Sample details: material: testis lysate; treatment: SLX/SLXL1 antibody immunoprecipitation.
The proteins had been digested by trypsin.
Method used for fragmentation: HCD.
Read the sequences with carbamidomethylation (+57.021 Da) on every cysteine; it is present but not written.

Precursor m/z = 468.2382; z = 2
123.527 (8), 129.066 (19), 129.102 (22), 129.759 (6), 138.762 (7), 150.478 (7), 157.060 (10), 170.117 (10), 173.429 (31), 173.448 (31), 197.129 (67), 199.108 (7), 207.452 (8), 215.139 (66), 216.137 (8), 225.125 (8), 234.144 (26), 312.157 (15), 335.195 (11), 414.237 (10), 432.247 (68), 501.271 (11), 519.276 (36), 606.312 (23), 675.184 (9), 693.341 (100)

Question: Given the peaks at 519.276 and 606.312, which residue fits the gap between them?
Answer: For a gap of 87.036, the match is serine (S), with residue mass 87.032.

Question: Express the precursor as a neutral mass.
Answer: Evaluating 2 × (m/z − 1.00728) gives 934.462 Da.

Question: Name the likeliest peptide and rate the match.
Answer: EISSSPTSK
Match confidence: very high, 99%
Competing matches: n/a

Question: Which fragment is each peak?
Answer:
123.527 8 unassigned
129.066 19 unassigned
129.102 22 y1-H2O
129.759 6 unassigned
138.762 7 unassigned
150.478 7 unassigned
157.060 10 unassigned
170.117 10 unassigned
173.429 31 unassigned
173.448 31 unassigned
197.129 67 unassigned
199.108 7 int(PT)
207.452 8 unassigned
215.139 66 a2
216.137 8 y2-H2O
225.125 8 b2-H2O
234.144 26 y2
312.157 15 b3-H2O
335.195 11 y3
414.237 10 y4-H2O
432.247 68 y4
501.271 11 y5-H2O
519.276 36 y5
606.312 23 y6
675.184 9 unassigned
693.341 100 y7

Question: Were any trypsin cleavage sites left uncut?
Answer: None present.

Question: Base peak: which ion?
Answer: That peak, m/z 693.341, is y7: the last 7 residues (SSSPTSK), charge 1+.

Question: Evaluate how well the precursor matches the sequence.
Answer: The m/z should be 468.2376 in theory, so the error is +1.2 ppm.

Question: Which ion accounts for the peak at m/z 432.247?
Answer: Peak m/z 432.247 -> y4: the last 4 residues (PTSK), charge 1+.